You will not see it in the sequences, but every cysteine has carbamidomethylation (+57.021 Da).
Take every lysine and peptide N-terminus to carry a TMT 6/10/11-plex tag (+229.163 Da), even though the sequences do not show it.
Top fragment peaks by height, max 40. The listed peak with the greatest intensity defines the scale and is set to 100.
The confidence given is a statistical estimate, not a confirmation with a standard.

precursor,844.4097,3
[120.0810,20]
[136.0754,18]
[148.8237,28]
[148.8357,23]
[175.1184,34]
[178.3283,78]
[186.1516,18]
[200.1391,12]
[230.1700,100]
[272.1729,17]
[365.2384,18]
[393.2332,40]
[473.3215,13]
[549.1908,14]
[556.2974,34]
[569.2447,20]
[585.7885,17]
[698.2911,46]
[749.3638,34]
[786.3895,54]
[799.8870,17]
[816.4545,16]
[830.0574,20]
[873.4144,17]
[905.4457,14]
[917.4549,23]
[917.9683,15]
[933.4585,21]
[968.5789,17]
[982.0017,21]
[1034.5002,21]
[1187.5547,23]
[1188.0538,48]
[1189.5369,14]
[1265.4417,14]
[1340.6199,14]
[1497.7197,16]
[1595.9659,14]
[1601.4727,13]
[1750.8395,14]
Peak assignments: F immonium at 120.08, Y immonium at 136.08, y1 at 175.12, tag ion at 230.17, a1 at 365.24, b1 at 393.23, b2 at 556.30, y4 at 569.24, y7^2 at 585.79, y5 at 698.29, y10^2 at 749.36, b4 at 786.39, y11^2 at 799.89, y12^2 at 873.41, b11^2 at 917.45, b5 at 933.46, b12^2 at 982.00, b6 at 1034.50, y10 at 1497.72
Best match: YYTEFTPTEKDEYACR
How sure: 0.99
Share of listed intensity explained: 57%
Cleavages seen: 9 of 15
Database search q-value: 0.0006
From protein: Beta-2-microglobulin (B2M, P61769)
Protein positions: 86-101
Stretches of unproven order: T3-E4, P7-E9, K10-D11, Y13-C15

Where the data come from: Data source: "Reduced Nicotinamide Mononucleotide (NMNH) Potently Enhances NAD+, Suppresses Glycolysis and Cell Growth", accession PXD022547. Sample: Homo sapiens. Sample conditions: material: cultured cells. Digested with trypsin. Instrument: Orbitrap Fusion Lumos, HCD.